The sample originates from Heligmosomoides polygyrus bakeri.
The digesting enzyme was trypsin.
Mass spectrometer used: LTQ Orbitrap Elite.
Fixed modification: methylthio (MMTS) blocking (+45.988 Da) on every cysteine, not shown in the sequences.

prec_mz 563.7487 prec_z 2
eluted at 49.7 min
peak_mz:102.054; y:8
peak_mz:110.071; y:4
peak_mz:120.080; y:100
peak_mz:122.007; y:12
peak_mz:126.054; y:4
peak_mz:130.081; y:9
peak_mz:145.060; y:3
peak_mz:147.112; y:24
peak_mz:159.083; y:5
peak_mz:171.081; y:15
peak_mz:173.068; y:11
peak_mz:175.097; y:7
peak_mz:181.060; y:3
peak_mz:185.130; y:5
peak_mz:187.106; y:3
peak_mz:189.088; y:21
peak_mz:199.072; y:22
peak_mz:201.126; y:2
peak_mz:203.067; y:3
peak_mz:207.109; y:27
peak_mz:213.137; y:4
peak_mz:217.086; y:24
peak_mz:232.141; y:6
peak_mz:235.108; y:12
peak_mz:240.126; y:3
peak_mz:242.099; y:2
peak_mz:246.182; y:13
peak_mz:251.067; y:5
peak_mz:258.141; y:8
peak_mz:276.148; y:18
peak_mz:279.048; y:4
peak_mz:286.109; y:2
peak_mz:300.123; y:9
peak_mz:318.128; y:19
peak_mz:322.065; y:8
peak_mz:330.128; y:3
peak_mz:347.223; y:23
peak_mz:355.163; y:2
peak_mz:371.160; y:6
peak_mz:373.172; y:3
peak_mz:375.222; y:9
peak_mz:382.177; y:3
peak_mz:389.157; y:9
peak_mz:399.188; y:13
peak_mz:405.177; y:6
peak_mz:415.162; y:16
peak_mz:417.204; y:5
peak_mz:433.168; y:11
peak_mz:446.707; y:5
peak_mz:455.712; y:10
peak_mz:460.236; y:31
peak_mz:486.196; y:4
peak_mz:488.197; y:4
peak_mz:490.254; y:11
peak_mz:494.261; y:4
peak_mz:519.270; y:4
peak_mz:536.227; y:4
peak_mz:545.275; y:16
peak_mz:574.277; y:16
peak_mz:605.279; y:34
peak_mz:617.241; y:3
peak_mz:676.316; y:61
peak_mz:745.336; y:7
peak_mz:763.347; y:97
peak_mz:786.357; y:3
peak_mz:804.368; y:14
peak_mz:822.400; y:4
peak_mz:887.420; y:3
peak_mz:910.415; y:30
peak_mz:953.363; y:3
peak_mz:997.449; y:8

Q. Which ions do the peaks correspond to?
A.
147.11 y1
375.22 y3
490.25 y4
605.28 y5
676.32 y6
763.35 y7
382.18 y7++
910.42 y8
455.71 y8++
997.45 y9
217.09 b2
258.14 y2-H2O
745.34 y7-H2O
373.17 y7-H2O++
446.71 y8-H2O++
199.07 b2-H2O
433.17 b4-H2O
102.05 a1
189.09 a2
235.11 int SF
330.13 int DDV
120.08 imm. F

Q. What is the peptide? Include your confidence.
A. ESFSADDVEK
Estimated probability: 99%

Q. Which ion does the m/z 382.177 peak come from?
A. m/z 382.177 is identified as y7++, representing the last 7 residues (SADDVEK), charge 2+.

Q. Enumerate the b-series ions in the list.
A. b2.